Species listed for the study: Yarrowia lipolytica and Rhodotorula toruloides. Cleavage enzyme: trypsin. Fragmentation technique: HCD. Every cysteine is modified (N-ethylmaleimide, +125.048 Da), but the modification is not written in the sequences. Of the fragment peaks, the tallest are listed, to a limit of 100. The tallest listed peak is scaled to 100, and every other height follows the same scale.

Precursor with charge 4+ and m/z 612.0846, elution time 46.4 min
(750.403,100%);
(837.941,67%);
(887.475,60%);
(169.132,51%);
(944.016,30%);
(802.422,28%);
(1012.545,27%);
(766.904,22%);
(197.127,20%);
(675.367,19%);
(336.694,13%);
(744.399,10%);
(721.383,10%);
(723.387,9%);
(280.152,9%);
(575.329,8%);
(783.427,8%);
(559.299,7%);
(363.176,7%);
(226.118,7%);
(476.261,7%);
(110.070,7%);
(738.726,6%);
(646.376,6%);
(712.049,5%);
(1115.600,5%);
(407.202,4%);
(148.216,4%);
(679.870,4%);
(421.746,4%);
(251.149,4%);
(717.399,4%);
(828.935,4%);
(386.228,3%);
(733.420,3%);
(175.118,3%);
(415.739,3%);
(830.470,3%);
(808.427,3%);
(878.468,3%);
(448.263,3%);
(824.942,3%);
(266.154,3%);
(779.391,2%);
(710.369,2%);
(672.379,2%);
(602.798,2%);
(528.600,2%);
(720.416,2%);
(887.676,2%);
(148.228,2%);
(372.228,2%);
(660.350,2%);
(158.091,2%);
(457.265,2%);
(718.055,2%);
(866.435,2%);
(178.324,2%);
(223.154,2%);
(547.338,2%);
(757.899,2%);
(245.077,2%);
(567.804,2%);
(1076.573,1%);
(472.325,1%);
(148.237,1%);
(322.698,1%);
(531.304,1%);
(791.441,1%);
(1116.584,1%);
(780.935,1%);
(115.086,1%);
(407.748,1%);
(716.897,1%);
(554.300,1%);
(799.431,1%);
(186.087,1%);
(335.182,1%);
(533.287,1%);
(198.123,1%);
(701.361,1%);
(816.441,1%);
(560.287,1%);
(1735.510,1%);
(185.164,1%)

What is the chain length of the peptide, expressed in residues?
24 residues.

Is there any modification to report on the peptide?
No modifications to list.

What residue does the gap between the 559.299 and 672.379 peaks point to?
gap=113.080; residue=leucine or isoleucine (L/I); residue mass=113.084

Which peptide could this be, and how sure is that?
#1 PVPQHLVAASSSRPSTPSSSALLR | 99%

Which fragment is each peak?
110.070 immonium H; 158.091 y1-NH3; 169.132 a2; 175.118 y1; 197.127 b2; 198.123 int PQ-CO; 223.154 int HL-CO; 226.118 int PQ; 251.149 int HL; 280.152 b5(2+); 336.694 b6(2+); 363.176 int PQH; 386.228 b7(2+); 415.739 y8(2+); 421.746 b8(2+); 448.263 b9-H2O(2+); 457.265 b9(2+); 472.325 y4; 476.261 int PQHL; 531.304 a5; 559.299 b5; 575.329 int PQHLV; 672.379 b6; 675.367 y20(3+); 679.870 y13(2+); 718.055 y21(3+); 723.387 y14(2+); 733.420 y7; 750.403 y22(3+); 757.899 b15(2+); 766.904 y15(2+); 783.427 y23(3+); 799.431 b16-H2O(2+); 802.422 y16(2+); 808.427 b16(2+); 828.935 y17-H2O(2+); 830.470 y8; 837.941 y17(2+); 878.468 y18-H2O(2+); 887.475 y18(2+); 944.016 y19(2+); 1012.545 y20(2+); 1076.573 y21(2+); 1115.600 y11; 1116.584 y22-NH3(2+)